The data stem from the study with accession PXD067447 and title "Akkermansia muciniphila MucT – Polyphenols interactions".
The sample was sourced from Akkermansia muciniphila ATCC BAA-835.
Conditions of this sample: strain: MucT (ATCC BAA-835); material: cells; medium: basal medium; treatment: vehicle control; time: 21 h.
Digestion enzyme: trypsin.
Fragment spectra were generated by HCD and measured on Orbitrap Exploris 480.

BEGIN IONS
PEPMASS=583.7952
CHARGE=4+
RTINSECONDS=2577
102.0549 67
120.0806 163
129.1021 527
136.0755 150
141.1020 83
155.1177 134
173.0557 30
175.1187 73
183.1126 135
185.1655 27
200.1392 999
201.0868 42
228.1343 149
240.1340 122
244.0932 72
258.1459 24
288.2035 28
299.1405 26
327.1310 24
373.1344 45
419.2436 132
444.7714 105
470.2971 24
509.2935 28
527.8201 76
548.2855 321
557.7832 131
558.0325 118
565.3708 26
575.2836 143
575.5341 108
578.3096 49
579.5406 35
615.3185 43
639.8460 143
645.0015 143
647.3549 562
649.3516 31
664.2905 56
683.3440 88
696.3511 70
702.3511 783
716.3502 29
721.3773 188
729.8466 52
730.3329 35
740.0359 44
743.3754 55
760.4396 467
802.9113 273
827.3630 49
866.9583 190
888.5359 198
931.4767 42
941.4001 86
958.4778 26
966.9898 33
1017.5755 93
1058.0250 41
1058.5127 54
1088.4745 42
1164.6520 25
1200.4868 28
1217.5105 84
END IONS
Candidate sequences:
* NIGDAEKYYNFEKIVEMIR - 0.99
Modified residues: none | Elemental formula: C105H162N26O32S | Precursor mass error: -2.2 ppm | Share of listed intensity explained: 71% | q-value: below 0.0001 | From protein: alpha-L-fucosidase (Amuc_0392, B2UNB9) | Residues: 219-237 | Observed mass: 2331.152 Da
Peaks accounted for:
immonium E 102.0549
immonium F 120.0806
immonium Y 136.0755
int GD 173.0557
y1 175.1187
a2 200.1392
int AE 201.0868
b2 228.1343
int EK-18 240.1340
int GDA 244.0932
int EK 258.1459
y2 288.2035
int GDAE 373.1344
y3 419.2436
y7^2+ 444.7714
int EKIV 470.2971
y8^2+ 509.2935
y4 548.2855
y13^3+ 578.3096
p-17^4+ 579.5406
y10^2+ 639.8460
y15^3+ 645.0015
y5 647.3549
y16^3+ 683.3440
y17^3+ 702.3511
y11^2+ 721.3773
y6 760.4396
y12^2+ 802.9113
y13^2+ 866.9583
y7 888.5359
y14^2+ 931.4767
y15-17^2+ 958.4778
y15^2+ 966.9898
y8 1017.5755
y9 1164.6520